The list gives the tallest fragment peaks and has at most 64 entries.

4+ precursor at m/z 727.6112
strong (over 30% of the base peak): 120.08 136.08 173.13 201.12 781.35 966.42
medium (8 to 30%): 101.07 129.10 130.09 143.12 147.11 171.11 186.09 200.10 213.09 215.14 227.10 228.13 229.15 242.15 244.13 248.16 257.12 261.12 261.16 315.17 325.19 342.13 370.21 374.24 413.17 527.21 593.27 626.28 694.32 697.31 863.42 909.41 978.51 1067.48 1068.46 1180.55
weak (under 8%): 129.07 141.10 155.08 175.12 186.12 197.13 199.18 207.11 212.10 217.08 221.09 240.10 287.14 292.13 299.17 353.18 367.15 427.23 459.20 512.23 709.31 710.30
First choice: SINPDEAVAYGAAVQGAILTGQSTSEETK
Confidence: probable
Modifications: none; Share of listed intensity explained: 70%; Protein: non-chaperonin molecular chaperone ATPase (DASC09_016830, A0AAV5QHV0); Stretches of unproven order: S1-I2, P4-I18, S25-E27
Assigned peaks: [(101.07, "imm. Q"), (129.07, "int(GA)"), (129.10, "y(1)-H2O"), (130.09, "y(1)-NH3"), (136.08, "imm. Y"), (143.12, "int(AV-CO)"), (147.11, "y(1)"), (171.11, "int(AV)"), (173.13, "a(2)"), (186.09, "int(QG)"), (197.13, "int(LT-H2O)"), (200.10, "int(GAA)"), (201.12, "b(2)"), (212.10, "int(NP)"), (213.09, "int(PD)"), (215.14, "int(LT)"), (217.08, "int(SE)"), (221.09, "int(YG)"), (228.13, "int(IN)"), (242.15, "int(AVA)"), (248.16, "y(2)"), (257.12, "int(QGA)"), (292.13, "int(AYG)"), (299.17, "int(AVQ)"), (315.17, "b(3)"), (325.19, "int(INP)"), (342.13, "int(PDE)"), (370.21, "int(AAVQ)"), (413.17, "int(PDEA)"), (512.23, "int(PDEAV)"), (593.27, "y(5)"), (694.32, "y(6)"), (709.31, "b(7)-H2O"), (710.30, "b(7)-NH3"), (781.35, "y(7)"), (909.41, "y(8)"), (966.42, "y(9)"), (1067.48, "y(10)"), (1180.55, "y(11)")]

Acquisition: organism=Saccharomycopsis capsularis. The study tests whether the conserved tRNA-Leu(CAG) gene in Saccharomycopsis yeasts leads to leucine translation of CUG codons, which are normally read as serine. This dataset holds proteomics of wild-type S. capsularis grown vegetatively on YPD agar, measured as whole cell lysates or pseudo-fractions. Experimental condition: strain: NRRL Y-17639; genotype: wild type; material: cells; medium: YPD agar; time: vegetative growth, 3 days. Proteins were cut into peptides with trypsin. Run on Q Exactive. These are deconvoluted peaks, so an ion of higher charge, the precursor included, can appear at its 1+ m/z.